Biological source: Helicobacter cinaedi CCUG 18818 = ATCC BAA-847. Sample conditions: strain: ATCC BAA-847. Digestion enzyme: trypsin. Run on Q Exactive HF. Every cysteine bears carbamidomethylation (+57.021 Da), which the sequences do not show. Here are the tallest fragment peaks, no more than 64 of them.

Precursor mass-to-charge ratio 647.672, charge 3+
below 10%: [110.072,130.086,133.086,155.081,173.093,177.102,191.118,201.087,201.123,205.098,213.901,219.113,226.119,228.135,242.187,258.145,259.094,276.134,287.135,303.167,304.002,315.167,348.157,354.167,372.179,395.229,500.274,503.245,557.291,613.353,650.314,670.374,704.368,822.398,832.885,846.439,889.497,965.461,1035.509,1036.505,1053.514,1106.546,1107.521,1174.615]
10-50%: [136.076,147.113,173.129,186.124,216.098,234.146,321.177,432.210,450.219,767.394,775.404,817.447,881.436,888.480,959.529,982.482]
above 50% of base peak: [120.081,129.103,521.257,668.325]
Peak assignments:
ion	m/z
y1	147.113
y2	234.146
y3	321.177
y4	450.219
y5	521.257
y6	668.325
y7	767.394
y8	881.436
y9	982.482
y10	1053.514
b2	242.187
b4	500.274
b5	613.353
b6	670.374
b7	817.447
b8	888.480
b9	959.529
b11	1174.615
y1-H2O	129.103
y1-NH3	130.086
y3-H2O	303.167
y4-H2O	432.210
y5-H2O	503.245
y6-H2O	650.314
y9-NH3	965.461
y10-H2O	1035.509
y10-NH3	1036.505
y11-H2O	1106.546
y11-NH3	1107.521
internal AT-H2O	155.081
internal AT	173.093
internal GF-CO	177.102
internal FA-CO	191.118
internal AE	201.087
internal GF	205.098
internal TN	216.098
internal FA	219.113
internal KE	258.145
internal EE	259.094
internal GFA	276.134
internal ATN	287.135
internal TNV	315.167
internal FAE	348.157
internal EEL-H2O	354.167
internal EEL	372.179
Imm-F	120.081
Candidate: IKEELGFAATNVFAESSK [99%]
Molecular formula: C87H137N21O29
Explained intensity: 84%
Bond coverage: 15 of 17
Residues whose order the peaks leave open: I1-K2